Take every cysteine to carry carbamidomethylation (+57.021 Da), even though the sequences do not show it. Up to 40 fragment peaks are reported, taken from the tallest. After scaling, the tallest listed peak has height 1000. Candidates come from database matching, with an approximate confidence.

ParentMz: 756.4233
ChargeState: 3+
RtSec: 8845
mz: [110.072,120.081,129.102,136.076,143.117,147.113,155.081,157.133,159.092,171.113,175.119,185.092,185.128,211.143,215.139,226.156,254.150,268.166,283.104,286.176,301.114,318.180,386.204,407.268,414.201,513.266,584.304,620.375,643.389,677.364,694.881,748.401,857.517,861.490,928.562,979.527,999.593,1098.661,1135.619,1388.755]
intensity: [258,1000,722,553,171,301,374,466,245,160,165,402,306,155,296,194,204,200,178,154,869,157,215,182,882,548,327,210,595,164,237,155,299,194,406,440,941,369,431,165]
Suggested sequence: ALTYFVALPGVGVS(+27.99)MLNVFLK
Probability: 35%
Observed mass: 2266.248 Da
What each peak is:
| m/z | ion |
|---|---|
| 147.11 | y1 |
| 407.27 | y3 |
| 620.38 | y5 |
| 979.53 | y8 |
| 1135.62 | y10 |
| 1388.76 | y13 |
| 694.88 | y13^2+ |
| 185.13 | b2 |
| 286.18 | b3 |
| 129.10 | y1-18 |
| 268.17 | b3-18 |
| 677.36 | b6-18 |
| 748.40 | b7-18 |
| 861.49 | b8-18 |
| 157.13 | a2 |
| 254.15 | internal-PGV |
| 318.18 | internal-FVA |
| 120.08 | imm(F) |
| 136.08 | imm(Y) |

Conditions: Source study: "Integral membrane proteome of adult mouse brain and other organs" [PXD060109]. Sample source (organism): Mus musculus. Experimental condition: genotype: wild type; material: heart; extract: integral membrane fraction (carbonate-extracted); time: adult. Proteolysis was carried out with trypsin.